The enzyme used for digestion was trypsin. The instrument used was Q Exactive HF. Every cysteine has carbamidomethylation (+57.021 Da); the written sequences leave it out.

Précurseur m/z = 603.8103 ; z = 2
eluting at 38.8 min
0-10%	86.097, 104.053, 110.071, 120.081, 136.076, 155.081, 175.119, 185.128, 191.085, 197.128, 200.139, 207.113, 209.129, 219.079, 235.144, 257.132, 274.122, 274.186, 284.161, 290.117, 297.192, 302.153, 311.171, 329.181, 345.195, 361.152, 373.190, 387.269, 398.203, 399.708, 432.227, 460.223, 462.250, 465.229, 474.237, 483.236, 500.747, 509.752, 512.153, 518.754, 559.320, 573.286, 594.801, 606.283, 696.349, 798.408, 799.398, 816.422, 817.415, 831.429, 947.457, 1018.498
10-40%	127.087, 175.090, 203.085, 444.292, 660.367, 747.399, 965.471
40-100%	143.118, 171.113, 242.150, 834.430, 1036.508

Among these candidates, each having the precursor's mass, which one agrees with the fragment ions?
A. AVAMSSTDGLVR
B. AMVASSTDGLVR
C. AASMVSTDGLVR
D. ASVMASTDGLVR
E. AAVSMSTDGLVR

(A)
Tally of matched b and y ions: 16 for A, 12 for B, 9 for C, 8 for D and 12 for E.

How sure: 99%
Peak identities: 834.430 y8, 171.113 b2, 143.118 a2, 242.150 b3, 1036.508 y10, 965.471 y9, 747.399 y7, 444.292 y4, 175.090 int AM-CO, 660.367 y6, 203.085 int AM, 559.320 y5, 175.119 y1, 104.053 imm. M, 86.097 imm. L/I, 509.752 y10-H2O²⁺, 290.117 int AMS, 816.422 y8-H2O, 373.190 b4, 345.195 a4, 274.186 y2, 483.236 y9²⁺, 594.801 precursor-H2O²⁺, 1018.498 y10-H2O, 474.237 y9-H2O²⁺, 219.079 int MS, 302.153 int VAM, 947.457 y9-H2O, 460.223 b5, 191.085 int MS-CO, 518.754 y10²⁺, 432.227 a5, 387.269 y3